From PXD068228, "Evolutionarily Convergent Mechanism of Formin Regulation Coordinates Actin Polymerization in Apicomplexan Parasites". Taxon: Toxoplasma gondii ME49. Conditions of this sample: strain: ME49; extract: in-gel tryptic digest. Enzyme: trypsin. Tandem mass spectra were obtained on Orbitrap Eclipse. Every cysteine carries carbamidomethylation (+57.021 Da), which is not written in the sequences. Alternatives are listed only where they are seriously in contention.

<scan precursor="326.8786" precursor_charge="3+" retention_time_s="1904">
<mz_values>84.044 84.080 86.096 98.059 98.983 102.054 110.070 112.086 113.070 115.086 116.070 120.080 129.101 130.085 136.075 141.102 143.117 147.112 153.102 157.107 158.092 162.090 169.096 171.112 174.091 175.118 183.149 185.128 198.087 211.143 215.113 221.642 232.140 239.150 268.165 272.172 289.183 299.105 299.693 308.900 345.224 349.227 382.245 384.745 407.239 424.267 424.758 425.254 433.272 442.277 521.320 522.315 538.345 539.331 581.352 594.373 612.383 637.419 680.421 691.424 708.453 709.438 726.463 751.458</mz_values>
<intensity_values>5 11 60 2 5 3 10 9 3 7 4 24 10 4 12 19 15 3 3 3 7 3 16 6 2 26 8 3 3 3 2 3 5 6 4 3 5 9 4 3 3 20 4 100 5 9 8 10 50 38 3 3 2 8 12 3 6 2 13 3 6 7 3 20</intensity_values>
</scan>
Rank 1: LPAVRPLGR, probability 0.99
Mods: none; Elemental formula: C44H79N15O10; Error: +0.5 ppm; Intensity explained: 72%; Bond coverage: 8 of 8; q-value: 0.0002; Source protein: Transmembrane protein (TGME49_253370, S8GTD8); Protein's organism: Toxoplasma gondii; Precursor neutral mass: 977.614 Da
Marked peaks:
mz,ion
86.096,L/I immonium
112.086,R-NH3 immonium
141.102,int(PA-CO)
143.117,int(AV-CO)
157.107,y1-H2O
158.092,y1-NH3
169.096,int(PA)
171.112,int(AV)
175.118,y1
183.149,a2
211.143,b2
215.113,y2-NH3
221.642,y4^2
232.140,y2
268.165,int(PAV)
289.183,y8^3
299.693,y5^2
345.224,y3
349.227,y6^2
384.745,y7^2
424.267,y4-H2O
424.758,y8-NH3^2
425.254,y4-NH3
433.272,y8^2
442.277,y4
521.320,int(PAVRP)
581.352,y5-NH3
680.421,y6-NH3
751.458,y7-NH3